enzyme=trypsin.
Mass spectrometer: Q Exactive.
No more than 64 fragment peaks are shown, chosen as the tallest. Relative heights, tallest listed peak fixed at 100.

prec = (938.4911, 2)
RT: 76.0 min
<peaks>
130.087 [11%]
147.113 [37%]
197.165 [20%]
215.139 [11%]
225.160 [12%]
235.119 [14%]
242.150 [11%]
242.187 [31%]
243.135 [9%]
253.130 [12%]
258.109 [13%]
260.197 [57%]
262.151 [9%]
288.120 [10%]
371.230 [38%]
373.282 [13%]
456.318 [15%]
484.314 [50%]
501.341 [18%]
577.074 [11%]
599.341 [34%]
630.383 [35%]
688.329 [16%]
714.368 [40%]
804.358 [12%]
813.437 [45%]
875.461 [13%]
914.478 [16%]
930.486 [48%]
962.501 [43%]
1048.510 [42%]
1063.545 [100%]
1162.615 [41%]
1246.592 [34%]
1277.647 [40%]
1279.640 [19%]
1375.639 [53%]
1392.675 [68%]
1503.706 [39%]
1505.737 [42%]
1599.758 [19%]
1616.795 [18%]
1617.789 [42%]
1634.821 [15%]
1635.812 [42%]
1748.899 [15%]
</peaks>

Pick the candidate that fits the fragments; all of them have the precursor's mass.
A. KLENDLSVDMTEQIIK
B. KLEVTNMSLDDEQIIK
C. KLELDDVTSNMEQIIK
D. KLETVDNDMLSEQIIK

KLELDDVTSNMEQIIK, candidate C. Series b and y, matched ions: 14 for A, 14 for B, 24 for C and 14 for D.

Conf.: near certain
Marked peaks: {"y9": 1063.545, "y12": 1392.675, "y2": 260.197, "b12": 1375.639, "b4": 484.314, "b7": 813.437, "y8": 962.501, "y13": 1505.737, "y14-NH3": 1617.789, "y10": 1162.615, "b6": 714.368, "y11": 1277.647, "b13": 1503.706, "b3": 371.230, "y1": 147.113, "y5": 630.383, "b5": 599.341, "b11": 1246.592, "b2": 242.187, "b14-NH3": 1599.758, "y4": 501.341, "b14": 1616.795, "b8": 914.478, "b12++": 688.329, "a4": 456.318, "y7": 875.461, "y3": 373.282, "internal EQ": 258.109, "b2-NH3": 225.160, "internal LE-CO": 215.139, "y1-NH3": 130.087, "internal QI": 242.150, "internal LE": 243.135}